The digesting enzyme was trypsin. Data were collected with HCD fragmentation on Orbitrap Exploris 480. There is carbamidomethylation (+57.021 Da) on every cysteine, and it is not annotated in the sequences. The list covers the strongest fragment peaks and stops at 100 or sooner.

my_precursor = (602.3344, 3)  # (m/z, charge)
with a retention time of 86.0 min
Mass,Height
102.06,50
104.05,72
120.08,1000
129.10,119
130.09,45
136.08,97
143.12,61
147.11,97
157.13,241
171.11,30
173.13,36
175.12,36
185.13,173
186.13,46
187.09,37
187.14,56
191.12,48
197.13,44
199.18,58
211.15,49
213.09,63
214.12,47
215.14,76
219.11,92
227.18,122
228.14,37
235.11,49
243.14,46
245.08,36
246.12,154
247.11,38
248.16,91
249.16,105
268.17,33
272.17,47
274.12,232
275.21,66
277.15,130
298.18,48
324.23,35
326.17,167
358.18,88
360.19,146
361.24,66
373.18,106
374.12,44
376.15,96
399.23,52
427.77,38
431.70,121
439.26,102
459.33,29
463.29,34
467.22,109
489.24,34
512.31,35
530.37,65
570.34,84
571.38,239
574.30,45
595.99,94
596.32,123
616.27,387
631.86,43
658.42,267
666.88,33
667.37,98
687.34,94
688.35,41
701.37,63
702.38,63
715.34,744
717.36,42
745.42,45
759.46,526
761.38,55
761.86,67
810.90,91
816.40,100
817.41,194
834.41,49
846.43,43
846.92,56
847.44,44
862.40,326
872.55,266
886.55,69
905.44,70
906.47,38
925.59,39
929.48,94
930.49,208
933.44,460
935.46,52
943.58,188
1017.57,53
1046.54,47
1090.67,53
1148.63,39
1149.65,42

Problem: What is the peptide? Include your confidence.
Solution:
* RTN[+0.9840]GGEVFALTSPLITK [95%]

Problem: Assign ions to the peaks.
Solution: [(120.08, "imm F"), (715.34, "b7+"), (759.46, "y7+"), (933.44, "b9+"), (616.27, "b6+"), (862.40, "b8+"), (658.42, "y6+"), (872.55, "y8+"), (157.13, "internal-AL-CO"), (571.38, "y5+"), (943.58, "y9+"), (185.13, "internal-AL"), (596.32, "precursor-H2O+++"), (227.18, "internal-LI"), (431.70, "b8++"), (129.10, "y1-H2O+"), (467.22, "b9++"), (373.18, "b3+"), (147.11, "y1+"), (687.34, "a7+"), (219.11, "internal-FA"), (248.16, "y2+"), (358.18, "b7++"), (215.14, "internal-LT"), (905.44, "a9+"), (361.24, "y3+"), (199.18, "internal-LI-CO"), (187.14, "internal-LT-CO"), (102.06, "imm E"), (834.41, "a8+"), (235.11, "b5-H2O++"), (211.15, "internal-PL"), (191.12, "internal-FA-CO"), (298.18, "internal-SPL"), (130.09, "y1-NH3+"), (197.13, "internal-LT-H2O"), (427.77, "y8-H2O++"), (463.29, "y9-H2O++")]

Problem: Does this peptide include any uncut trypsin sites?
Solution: The count is 1, after R1.

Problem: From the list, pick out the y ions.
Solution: y1, y2, y3, y5, y6, y7, y8 and y9.

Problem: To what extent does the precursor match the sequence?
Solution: Expected m/z 602.3316; deviation +4.6 ppm.